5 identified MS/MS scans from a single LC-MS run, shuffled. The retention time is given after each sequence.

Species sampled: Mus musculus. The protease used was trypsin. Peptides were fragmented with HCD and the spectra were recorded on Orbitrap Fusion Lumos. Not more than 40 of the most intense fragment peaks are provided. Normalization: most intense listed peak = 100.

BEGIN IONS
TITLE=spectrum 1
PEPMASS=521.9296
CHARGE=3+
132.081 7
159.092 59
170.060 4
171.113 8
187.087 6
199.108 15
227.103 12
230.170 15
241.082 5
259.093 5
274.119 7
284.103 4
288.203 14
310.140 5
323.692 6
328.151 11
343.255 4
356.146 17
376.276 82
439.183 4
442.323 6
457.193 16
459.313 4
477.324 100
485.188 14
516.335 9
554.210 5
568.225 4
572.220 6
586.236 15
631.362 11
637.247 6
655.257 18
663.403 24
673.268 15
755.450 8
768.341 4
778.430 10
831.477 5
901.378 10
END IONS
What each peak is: 376.276 -> y1, 477.324 -> y2, 663.403 -> y3, 778.430 -> y4, 199.108 -> b2, 328.151 -> b3, 457.193 -> b4, 586.236 -> b5, 673.268 -> b6, 901.378 -> b8, 459.313 -> y2-H2O, 323.692 -> y3-NH3 2+, 310.140 -> b3-H2O, 439.183 -> b4-H2O, 568.225 -> b5-H2O, 655.257 -> b6-H2O, 768.341 -> b7-H2O, 171.113 -> a2, 227.103 -> internal PE, 241.082 -> internal EE-H2O, 259.093 -> internal EE, 356.146 -> internal PEE, 485.188 -> internal PEEE, 572.220 -> internal PEEES, 159.092 -> immonium W, 230.170 -> intact tag
Interpretation: TPEEESIDWTK[+229.1629] (prob. 0.98)
Retention time: 51.6 min

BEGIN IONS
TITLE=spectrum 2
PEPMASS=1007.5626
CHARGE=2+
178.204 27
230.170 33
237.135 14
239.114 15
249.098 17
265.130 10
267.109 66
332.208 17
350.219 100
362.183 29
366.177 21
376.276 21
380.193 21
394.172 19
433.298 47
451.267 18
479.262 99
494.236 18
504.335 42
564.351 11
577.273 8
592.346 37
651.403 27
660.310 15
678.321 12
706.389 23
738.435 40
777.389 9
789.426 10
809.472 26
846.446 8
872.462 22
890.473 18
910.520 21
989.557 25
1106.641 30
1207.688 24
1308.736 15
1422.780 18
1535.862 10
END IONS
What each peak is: 376.276 -> y1, 433.298 -> y2, 504.335 -> y3, 651.403 -> y4, 738.435 -> y5, 809.472 -> y6, 910.520 -> y7, 1106.641 -> y9, 1207.688 -> y10, 1308.736 -> y11, 1422.780 -> y12, 1535.862 -> y13, 350.219 -> b3, 479.262 -> b4, 592.346 -> b5, 706.389 -> b6, 332.208 -> b3-H2O, 789.426 -> b7-H2O, 890.473 -> b8-H2O, 451.267 -> a4, 564.351 -> a5, 237.135 -> internal VH, 239.114 -> internal HE-CO, 249.098 -> internal HE-H2O, 267.109 -> internal HE, 362.183 -> internal HEL-H2O, 366.177 -> internal VHE, 380.193 -> internal HEL, 494.236 -> internal HELN, 230.170 -> intact tag
Interpretation: IVHELNTTVPTASFAGK[+229.1629] (prob. 0.98)
Retention time: 51.3 min

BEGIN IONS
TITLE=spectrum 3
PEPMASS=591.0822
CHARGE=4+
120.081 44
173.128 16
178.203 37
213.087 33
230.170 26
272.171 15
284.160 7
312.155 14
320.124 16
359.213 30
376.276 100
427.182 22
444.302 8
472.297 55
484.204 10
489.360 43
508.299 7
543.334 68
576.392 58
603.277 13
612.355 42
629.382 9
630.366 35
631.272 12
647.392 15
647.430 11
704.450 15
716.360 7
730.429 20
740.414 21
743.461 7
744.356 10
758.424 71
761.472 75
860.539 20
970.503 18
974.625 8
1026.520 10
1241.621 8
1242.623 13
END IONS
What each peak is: 376.276 -> y1, 489.360 -> y2, 576.392 -> y3, 647.430 -> y4, 704.450 -> y5, 761.472 -> y6, 860.539 -> y7, 359.213 -> b1, 472.297 -> b2, 543.334 -> b3, 630.366 -> b4, 758.424 -> b5, 970.503 -> b7, 1241.621 -> b10, 743.461 -> y6-H2O, 612.355 -> b4-H2O, 740.414 -> b5-H2O, 444.302 -> a2, 730.429 -> a5, 213.087 -> internal PD, 312.155 -> internal PDV, 320.124 -> internal DGF, 427.182 -> internal PDVD, 484.204 -> internal PDVDG, 631.272 -> internal PDVDGF, 120.081 -> immonium F, 230.170 -> intact tag, 1242.623 -> b10 13C
Interpretation: [+229.1629]-ELASQPDVDGFLVGGASLK[+229.1629] (prob. 0.99)
Retention time: 67.4 min

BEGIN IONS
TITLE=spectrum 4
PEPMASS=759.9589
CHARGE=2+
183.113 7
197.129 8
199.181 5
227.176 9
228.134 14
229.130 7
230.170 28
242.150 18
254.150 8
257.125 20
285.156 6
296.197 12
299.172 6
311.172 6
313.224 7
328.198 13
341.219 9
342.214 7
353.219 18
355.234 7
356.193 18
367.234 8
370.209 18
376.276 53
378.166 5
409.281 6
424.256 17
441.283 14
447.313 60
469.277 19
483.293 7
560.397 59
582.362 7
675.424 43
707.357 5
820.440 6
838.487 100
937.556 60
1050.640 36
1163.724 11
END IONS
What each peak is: 376.276 -> y1, 447.313 -> y2, 560.397 -> y3, 675.424 -> y4, 838.487 -> y5, 937.556 -> y6, 1050.640 -> y7, 1163.724 -> y8, 228.134 -> b3, 285.156 -> b4, 356.193 -> b5, 469.277 -> b6, 582.362 -> b7, 328.198 -> a5, 441.283 -> a6, 199.181 -> internal LL-CO, 227.176 -> internal LL, 242.150 -> internal GAL, 299.172 -> internal AVGA, 341.219 -> internal VGAL, 355.234 -> internal GALL, 378.166 -> internal VYD, 230.170 -> intact tag
Interpretation: GAVGALLVYDIAK[+229.1629] (prob. 0.99)
Retention time: 67.1 min

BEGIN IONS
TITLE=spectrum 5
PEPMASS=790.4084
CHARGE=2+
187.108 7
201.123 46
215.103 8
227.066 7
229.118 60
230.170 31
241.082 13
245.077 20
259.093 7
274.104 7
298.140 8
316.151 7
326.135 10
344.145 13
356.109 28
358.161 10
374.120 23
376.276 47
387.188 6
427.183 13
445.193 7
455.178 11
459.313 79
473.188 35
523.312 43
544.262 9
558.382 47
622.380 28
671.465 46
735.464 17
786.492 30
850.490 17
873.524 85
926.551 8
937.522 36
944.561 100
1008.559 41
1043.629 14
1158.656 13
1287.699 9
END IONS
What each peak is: 376.276 -> y1, 523.312 -> y2, 622.380 -> y3, 735.464 -> y4, 850.490 -> y5, 937.522 -> y6, 1008.559 -> y7, 229.118 -> b2, 358.161 -> b3, 473.188 -> b4, 459.313 -> y2-CH4SO, 558.382 -> y3-CH4SO, 671.465 -> y4-CH4SO, 786.492 -> y5-CH4SO, 873.524 -> y6-CH4SO, 944.561 -> y7-CH4SO, 1043.629 -> y8-CH4SO, 1158.656 -> y9-CH4SO, 1287.699 -> y10-CH4SO, 455.178 -> b4-H2O, 201.123 -> a2, 445.193 -> a4, 274.104 -> internal ASD, 298.140 -> internal SDL-H2O, 316.151 -> internal SDL, 326.135 -> internal EDV-H2O, 344.145 -> internal EDV, 356.109 -> internal EED-H2O, 374.120 -> internal EED, 387.188 -> internal ASDL, 230.170 -> intact tag
Interpretation: VEEDVASDLVM[+15.9949]K[+229.1629] (prob. 0.99)
Retention time: 51.7 min